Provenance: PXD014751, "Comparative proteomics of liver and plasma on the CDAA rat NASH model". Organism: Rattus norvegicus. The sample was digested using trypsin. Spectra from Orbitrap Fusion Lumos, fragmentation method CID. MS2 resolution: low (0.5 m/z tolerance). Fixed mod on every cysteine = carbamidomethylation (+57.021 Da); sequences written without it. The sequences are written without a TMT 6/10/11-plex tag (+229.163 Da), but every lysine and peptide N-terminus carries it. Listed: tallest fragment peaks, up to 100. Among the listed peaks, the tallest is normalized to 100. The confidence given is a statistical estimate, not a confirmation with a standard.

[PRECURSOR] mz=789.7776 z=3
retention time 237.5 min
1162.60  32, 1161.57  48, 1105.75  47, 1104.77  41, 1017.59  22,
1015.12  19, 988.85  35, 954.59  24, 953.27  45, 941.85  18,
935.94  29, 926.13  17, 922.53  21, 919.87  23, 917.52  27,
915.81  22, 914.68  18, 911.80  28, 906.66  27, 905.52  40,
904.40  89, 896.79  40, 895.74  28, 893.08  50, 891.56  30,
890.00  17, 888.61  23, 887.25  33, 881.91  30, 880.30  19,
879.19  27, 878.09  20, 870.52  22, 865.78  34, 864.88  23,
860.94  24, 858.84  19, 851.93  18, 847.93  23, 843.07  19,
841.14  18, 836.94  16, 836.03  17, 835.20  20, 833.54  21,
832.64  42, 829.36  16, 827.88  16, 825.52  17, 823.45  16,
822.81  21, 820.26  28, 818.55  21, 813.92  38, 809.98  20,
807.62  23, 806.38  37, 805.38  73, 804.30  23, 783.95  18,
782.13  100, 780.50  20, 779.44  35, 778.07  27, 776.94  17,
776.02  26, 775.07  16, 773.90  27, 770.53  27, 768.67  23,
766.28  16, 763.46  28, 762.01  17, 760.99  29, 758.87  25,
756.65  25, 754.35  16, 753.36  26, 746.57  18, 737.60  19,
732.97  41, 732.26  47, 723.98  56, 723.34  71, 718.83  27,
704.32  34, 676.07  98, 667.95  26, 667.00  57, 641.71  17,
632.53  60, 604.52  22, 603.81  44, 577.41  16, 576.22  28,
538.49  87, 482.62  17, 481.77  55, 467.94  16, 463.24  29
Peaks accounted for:
| m/z | ion |
|---|---|
| 463.24 | y4 |
| 481.77 | b4++ |
| 538.49 | b5++ |
| 576.22 | y5 |
| 603.81 | b6++ |
| 632.53 | b7++ |
| 676.07 | b8++ |
| 704.32 | y6 |
| 782.13 | b10++ |
| 783.95 | precursor-H2O+++ |
| 805.38 | y7 |
| 806.38 | y7 isotope |
| 832.64 | b11++ |
| 896.79 | b12++ |
| 904.40 | y8 |
| 905.52 | y8 isotope |
| 953.27 | b13++ |
| 988.85 | b14++ |
| 1017.59 | y9 |
| 1161.57 | y11 |
| 1162.60 | y11 isotope |
Interpretation: KVFELMGSIVTQIACGR
Estimated confidence: 99%
Modifications: only the fixed ones | Elemental formula: C99[13C]8H181N25[15N]2O28S2 | Monoisotopic mass: 2366.3220 Da | Mass error: -4.7 ppm | Order not shown by the fragments: K1-E4, C15-R17